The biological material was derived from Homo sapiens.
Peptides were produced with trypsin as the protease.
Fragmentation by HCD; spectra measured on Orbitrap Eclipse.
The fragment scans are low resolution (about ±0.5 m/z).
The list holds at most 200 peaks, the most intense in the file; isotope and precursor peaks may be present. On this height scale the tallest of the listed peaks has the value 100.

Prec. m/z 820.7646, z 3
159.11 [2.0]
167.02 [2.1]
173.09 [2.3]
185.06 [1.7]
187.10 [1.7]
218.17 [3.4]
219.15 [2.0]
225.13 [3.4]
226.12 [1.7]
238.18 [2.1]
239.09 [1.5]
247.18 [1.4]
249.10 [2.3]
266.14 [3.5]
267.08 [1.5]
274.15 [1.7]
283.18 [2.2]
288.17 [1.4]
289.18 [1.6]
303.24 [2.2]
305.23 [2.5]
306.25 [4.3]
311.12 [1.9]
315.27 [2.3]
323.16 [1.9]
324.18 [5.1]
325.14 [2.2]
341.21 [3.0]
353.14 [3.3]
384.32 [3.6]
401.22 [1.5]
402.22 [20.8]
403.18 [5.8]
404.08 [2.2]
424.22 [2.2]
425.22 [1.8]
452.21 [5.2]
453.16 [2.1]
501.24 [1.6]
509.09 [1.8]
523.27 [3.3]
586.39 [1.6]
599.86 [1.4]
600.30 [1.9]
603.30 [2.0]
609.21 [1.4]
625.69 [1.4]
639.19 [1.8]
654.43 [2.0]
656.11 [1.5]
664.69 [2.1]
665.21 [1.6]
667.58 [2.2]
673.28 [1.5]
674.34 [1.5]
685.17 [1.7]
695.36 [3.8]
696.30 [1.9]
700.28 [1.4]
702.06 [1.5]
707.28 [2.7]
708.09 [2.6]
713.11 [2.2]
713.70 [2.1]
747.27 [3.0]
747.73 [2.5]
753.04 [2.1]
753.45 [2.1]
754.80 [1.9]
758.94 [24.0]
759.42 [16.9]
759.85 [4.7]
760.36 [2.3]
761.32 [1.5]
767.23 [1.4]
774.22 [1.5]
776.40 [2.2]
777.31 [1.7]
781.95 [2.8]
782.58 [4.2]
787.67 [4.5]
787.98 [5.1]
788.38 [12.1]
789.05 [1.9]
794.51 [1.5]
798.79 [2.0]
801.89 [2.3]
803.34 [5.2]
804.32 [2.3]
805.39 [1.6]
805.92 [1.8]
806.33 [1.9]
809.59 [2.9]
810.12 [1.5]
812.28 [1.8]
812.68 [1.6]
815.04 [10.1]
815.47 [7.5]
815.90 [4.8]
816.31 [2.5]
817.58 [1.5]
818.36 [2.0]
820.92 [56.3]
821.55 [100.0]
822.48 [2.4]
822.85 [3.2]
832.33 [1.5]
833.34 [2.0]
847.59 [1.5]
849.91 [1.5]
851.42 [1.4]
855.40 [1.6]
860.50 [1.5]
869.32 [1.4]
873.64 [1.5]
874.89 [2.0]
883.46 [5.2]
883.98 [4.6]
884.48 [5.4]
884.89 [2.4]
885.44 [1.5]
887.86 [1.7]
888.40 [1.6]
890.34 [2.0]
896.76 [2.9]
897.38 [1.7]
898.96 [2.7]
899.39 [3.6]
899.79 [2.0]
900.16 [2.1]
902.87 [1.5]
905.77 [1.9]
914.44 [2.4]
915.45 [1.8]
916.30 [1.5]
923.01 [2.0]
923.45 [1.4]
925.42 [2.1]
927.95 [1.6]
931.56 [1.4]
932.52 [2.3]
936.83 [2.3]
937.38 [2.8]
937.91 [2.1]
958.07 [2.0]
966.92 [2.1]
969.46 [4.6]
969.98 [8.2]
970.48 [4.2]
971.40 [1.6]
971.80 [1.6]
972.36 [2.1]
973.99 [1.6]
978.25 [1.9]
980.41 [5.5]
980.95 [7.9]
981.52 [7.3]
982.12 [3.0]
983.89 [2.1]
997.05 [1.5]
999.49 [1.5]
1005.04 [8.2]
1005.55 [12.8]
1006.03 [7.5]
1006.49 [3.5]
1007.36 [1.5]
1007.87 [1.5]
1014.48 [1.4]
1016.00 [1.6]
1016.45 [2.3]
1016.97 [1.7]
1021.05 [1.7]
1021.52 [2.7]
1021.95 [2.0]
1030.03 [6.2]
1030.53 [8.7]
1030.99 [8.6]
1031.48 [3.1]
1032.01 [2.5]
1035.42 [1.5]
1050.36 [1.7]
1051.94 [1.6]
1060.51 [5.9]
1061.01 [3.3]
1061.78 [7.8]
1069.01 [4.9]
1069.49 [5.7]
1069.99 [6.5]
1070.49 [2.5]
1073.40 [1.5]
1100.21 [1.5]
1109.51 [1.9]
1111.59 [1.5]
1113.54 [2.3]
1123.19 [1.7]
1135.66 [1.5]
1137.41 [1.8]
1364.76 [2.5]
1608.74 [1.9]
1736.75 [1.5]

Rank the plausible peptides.
VSHQAGDHWLIRGPLEYVPSAK (confidence 99%)

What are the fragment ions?
159.11 W immonium, 187.10 b2+, 218.17 y2+, 288.17 y3-NH3+, 305.23 y3+, 306.25 b3-H2O+, 324.18 b3+, 402.22 y4+, 403.18 y4+ 13C, 452.21 b4+, 453.16 b4+ 13C, 501.24 y5+, 523.27 b5+, 695.36 b7+, 696.30 b7+ 13C, 758.94 y20+++, 776.40 y7-NH3+, 787.98 y21+++, 832.33 b8+, 883.46 y15++, 898.96 b16++, 969.98 y17++, 980.95 b17++, 1005.04 y18++, 1030.53 b18++, 1060.51 y10+, 1069.01 y19++

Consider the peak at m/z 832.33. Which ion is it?
m/z 832.33 is due to b8+, that is, the first 8 residues (VSHQAGDH), charge 1+.

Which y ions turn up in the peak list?
y2, y3, y4, y5, y10, y15, y17, y18, y19, y20 and y21.